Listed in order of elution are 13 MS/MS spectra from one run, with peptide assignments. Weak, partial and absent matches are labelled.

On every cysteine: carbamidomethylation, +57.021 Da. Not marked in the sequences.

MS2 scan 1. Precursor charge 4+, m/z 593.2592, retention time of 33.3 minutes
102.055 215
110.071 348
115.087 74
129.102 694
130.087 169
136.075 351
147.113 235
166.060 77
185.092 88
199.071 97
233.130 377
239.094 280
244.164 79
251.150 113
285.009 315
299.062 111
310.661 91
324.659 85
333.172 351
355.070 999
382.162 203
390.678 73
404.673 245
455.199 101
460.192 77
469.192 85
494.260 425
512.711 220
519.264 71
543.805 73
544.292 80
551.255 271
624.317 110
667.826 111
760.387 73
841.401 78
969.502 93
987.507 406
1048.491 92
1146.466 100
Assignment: unassigned

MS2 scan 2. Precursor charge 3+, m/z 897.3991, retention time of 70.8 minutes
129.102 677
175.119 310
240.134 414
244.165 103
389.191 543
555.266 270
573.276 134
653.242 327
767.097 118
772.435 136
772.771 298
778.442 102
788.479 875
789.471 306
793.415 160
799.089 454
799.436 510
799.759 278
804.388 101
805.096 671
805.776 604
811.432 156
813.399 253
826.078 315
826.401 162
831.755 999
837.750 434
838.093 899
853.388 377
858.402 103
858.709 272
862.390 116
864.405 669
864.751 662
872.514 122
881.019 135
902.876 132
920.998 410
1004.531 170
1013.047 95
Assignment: unassigned

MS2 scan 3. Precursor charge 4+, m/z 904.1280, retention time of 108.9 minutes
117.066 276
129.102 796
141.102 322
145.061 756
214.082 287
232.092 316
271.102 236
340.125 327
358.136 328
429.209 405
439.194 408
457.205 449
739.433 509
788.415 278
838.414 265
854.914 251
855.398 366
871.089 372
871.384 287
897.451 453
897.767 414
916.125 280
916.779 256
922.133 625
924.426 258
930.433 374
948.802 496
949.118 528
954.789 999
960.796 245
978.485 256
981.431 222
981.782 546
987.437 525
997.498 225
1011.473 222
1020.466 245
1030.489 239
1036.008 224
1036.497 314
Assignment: no peptide assigned

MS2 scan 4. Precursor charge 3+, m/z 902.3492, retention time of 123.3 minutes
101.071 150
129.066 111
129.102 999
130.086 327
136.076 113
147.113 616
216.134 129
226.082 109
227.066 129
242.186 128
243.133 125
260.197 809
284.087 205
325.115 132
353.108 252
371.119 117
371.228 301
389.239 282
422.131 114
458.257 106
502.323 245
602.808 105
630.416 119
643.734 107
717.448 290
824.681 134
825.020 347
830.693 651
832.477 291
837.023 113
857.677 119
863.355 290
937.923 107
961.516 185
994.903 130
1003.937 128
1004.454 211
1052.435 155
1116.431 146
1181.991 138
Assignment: unidentified

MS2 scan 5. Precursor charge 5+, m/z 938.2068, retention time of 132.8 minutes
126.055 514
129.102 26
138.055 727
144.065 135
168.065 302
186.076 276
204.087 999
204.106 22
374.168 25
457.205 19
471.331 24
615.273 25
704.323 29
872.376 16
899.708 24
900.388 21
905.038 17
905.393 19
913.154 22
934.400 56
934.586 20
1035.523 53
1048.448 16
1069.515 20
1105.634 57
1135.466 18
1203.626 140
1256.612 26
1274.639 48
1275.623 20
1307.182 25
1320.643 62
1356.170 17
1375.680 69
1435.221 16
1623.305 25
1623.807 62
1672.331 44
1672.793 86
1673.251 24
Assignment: none found

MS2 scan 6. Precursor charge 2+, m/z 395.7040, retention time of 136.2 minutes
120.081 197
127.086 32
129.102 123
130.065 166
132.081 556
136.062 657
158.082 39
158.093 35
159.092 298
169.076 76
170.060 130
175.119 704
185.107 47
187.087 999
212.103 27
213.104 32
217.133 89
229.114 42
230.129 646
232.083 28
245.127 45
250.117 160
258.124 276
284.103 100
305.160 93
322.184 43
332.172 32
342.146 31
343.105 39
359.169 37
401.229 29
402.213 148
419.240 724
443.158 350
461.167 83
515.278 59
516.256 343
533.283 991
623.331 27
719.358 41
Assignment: no reliable match

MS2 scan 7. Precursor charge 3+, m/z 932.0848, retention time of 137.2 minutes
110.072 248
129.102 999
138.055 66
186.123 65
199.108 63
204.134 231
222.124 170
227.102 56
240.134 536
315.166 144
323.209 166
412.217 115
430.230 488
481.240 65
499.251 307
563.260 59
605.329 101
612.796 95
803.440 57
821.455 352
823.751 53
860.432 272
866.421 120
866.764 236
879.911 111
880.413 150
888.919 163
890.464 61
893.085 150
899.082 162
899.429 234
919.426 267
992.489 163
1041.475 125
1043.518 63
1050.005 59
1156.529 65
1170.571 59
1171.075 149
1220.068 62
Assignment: unknown

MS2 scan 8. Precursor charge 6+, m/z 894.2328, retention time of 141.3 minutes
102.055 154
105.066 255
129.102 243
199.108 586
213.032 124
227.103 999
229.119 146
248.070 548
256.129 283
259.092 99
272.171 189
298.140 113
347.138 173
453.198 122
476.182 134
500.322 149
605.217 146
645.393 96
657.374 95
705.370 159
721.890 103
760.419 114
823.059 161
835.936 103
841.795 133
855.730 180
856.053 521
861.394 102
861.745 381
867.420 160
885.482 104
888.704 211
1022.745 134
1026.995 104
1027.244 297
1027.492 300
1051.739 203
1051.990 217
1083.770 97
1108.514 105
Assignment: none found

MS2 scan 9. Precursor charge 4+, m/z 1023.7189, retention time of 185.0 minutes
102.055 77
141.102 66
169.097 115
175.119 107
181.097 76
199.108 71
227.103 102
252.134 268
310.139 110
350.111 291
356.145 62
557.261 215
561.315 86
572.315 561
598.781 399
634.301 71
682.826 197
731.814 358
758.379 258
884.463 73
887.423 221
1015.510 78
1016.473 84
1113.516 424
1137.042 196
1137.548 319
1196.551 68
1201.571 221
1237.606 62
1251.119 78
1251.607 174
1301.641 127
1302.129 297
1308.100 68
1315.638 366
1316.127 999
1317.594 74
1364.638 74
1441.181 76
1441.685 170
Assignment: no peptide assigned

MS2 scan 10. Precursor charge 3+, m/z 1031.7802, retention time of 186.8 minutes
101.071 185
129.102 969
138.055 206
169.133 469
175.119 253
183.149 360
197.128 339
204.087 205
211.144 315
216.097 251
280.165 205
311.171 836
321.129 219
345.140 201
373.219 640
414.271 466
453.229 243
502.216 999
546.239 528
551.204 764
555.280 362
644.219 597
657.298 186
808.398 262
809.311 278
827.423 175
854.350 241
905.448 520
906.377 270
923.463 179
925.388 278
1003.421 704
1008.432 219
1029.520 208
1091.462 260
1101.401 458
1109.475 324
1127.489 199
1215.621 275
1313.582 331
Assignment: not identified

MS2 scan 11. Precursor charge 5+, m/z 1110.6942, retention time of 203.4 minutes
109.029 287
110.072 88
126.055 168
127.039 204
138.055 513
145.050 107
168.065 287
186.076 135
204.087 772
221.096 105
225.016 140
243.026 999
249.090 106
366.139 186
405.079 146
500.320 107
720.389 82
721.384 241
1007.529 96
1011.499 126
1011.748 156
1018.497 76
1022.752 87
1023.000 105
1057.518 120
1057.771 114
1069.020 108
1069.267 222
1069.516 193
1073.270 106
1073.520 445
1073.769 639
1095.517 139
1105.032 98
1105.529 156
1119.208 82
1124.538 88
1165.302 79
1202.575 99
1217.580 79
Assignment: no confident match

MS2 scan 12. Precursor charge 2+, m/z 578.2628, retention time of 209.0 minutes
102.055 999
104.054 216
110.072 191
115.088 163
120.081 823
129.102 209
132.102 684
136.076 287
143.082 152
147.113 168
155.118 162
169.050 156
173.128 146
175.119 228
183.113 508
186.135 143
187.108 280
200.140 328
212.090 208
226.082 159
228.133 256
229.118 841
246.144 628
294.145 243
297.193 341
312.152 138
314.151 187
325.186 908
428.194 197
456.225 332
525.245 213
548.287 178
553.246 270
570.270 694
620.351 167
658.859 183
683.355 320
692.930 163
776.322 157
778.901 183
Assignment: none found

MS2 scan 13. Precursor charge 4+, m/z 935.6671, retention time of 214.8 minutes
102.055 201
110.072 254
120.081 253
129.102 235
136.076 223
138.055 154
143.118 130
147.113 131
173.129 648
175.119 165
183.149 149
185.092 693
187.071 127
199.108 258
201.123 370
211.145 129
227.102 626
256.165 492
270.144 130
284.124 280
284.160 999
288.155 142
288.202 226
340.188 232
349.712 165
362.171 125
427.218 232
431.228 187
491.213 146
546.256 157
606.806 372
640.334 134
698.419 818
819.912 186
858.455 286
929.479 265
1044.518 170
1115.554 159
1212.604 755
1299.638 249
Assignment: none found

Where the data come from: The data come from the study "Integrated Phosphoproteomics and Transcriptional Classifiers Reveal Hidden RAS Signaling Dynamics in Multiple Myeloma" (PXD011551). Taxon: Homo sapiens. Sample conditions: health: multiple myeloma; strain: AMO-1; extract: phosphopeptide enrichment (Fe3+-IMAC). Proteins were proteolysed with trypsin. Mass spectrometer: Q Exactive Plus. Fragmentation method: HCD.